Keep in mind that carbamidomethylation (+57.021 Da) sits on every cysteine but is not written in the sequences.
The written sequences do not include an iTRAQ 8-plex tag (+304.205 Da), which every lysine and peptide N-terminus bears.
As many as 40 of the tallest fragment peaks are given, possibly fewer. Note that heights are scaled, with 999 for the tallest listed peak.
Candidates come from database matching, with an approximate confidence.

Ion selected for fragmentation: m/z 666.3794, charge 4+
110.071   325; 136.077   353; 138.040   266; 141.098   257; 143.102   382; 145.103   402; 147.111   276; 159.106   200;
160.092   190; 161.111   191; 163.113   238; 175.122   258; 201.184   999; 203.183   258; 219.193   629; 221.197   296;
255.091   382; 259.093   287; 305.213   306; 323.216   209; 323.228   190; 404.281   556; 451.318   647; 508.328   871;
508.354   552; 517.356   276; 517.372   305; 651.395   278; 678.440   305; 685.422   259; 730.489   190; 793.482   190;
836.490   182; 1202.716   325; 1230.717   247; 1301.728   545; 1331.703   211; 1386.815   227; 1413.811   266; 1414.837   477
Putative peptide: KYGSWALVTGPTDGIGK (probable)
Modifications: only the fixed ones
Precursor mass error: -14.0 ppm
Bonds covered: 7 of 16
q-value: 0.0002
Order not shown by the fragments: K1-W5, V8-G10, P11-T12, G14-G16
Fragment matches:
y1 451.318
y4 678.440
y5 793.482
b5 1230.717
b6 1301.728
b7 1414.837
b10^2 836.490
a5 1202.716
Imm-Y 136.077
intact tag 305.213

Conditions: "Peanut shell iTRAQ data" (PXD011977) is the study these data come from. The specimen is from Arachis hypogaea. Recorded for this sample: run type: fraction series; material: shell; extract: high-pH reversed-phase peptide fraction; itraq channels: mixed treatment conditions. The proteins were cleaved with trypsin. Note that the instrument was TripleTOF 5600.